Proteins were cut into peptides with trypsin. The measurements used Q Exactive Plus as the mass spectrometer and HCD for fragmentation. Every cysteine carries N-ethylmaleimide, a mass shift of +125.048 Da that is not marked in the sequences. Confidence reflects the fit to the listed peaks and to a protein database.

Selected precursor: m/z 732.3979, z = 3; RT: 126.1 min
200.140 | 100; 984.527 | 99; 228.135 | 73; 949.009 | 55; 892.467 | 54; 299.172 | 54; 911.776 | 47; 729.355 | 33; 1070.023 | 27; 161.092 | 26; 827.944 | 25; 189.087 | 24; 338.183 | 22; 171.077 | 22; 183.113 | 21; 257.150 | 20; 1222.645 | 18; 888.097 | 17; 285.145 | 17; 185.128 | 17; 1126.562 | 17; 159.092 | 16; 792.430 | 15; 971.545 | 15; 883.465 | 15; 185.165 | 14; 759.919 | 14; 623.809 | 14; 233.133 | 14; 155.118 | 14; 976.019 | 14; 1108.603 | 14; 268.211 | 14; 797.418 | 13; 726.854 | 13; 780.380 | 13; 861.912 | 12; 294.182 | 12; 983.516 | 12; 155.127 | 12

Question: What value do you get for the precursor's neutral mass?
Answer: Computed: 2194.172 Da. Method: (m/z − 1.00728) × 3.

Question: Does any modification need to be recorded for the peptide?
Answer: Yes. Mods: a heavy SILAC label on K19.

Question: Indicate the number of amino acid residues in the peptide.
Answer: It has 19 residues.

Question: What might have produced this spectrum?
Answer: {"NLAIEATFINHNFSQQVLK(+8.01)": "very strong, 99%"}

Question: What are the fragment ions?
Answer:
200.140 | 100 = a2; 984.527 | 99 = y17++; 228.135 | 73 = b2; 949.009 | 55 = y16++; 892.467 | 54 = y15++; 299.172 | 54 = b3; 911.776 | 47 = none; 729.355 | 33 = none; 1070.023 | 27 = none; 161.092 | 26 = none; 827.944 | 25 = y14++; 189.087 | 24 = none; 338.183 | 22 = none; 171.077 | 22 = none; 183.113 | 21 = none; 257.150 | 20 = none; 1222.645 | 18 = y10; 888.097 | 17 = none; 285.145 | 17 = none; 185.128 | 17 = int(LA); 1126.562 | 17 = none; 159.092 | 16 = none; 792.430 | 15 = y13++; 971.545 | 15 = y8; 883.465 | 15 = y15-H2O++; 185.165 | 14 = none; 759.919 | 14 = none; 623.809 | 14 = none; 233.133 | 14 = none; 155.118 | 14 = none; 976.019 | 14 = y17-NH3++; 1108.603 | 14 = y9; 268.211 | 14 = y2; 797.418 | 13 = none; 726.854 | 13 = none; 780.380 | 13 = none; 861.912 | 12 = none; 294.182 | 12 = none; 983.516 | 12 = none; 155.127 | 12 = y1

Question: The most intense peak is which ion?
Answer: m/z 200.140 is due to a2, that is, the first 2 residues (NL), charge 1+, minus CO.